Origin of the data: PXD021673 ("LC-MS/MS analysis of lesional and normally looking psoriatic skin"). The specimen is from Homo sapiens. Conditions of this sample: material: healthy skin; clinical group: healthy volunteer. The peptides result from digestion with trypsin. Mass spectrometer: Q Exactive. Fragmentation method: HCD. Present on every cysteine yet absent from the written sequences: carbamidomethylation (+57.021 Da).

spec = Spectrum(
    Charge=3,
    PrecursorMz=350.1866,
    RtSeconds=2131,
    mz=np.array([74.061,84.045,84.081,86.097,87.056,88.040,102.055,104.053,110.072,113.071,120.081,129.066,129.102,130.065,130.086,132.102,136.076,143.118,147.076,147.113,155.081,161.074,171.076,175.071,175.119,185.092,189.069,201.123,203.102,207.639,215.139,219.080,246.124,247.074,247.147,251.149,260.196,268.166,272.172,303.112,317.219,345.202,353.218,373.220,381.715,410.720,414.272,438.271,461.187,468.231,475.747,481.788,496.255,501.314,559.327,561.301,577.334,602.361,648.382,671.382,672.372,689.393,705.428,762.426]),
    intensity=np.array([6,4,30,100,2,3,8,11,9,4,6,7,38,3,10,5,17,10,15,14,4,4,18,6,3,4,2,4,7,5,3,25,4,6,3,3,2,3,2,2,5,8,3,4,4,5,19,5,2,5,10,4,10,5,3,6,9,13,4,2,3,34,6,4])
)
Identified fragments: y1^2 74.06, E-H2O immonium 84.05, K-NH3 immonium 84.08, L/I immonium 86.10, D immonium 88.04, E immonium 102.06, M immonium 104.05, y1-H2O 129.10, y1-NH3 130.09, y1 147.11, a2 201.12, y6^2 345.20, y7^2 410.72, y8^2 468.23, y5 602.36, y6-H2O 671.38, y6-NH3 672.37, y6 689.39
Assignment: IDMSGLREK
Posterior probability: 0.99
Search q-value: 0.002
Protein's organism: Homo sapiens
Order not shown by the fragments: G5-E8